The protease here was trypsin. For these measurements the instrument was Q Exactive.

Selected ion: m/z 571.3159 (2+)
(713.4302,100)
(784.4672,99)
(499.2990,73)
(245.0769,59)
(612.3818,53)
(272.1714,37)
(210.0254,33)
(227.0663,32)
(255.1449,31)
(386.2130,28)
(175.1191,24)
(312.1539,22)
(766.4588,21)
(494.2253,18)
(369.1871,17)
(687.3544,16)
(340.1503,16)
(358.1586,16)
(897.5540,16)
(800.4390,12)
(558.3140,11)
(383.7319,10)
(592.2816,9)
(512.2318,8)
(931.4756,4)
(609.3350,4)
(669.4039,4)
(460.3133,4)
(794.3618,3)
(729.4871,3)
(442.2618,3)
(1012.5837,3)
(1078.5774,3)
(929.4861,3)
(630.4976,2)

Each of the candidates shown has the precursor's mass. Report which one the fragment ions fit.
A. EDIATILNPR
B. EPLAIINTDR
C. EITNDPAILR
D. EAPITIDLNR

Selected: A, EDIATILNPR.

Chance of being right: 0.99
Peaks accounted for: 713.4302 (y6); 784.4672 (y7); 499.2990 (y4); 245.0769 (b2); 612.3818 (y5); 272.1714 (y2); 227.0663 (b2-18); 255.1449 (y2-17); 386.2130 (y3); 175.1191 (y1); 766.4588 (y7-18); 369.1871 (y3-17); 340.1503 (b3-18); 358.1586 (b3); 897.5540 (y8); 383.7319 (y7-18(2+)); 512.2318 (b5-18); 1012.5837 (y9)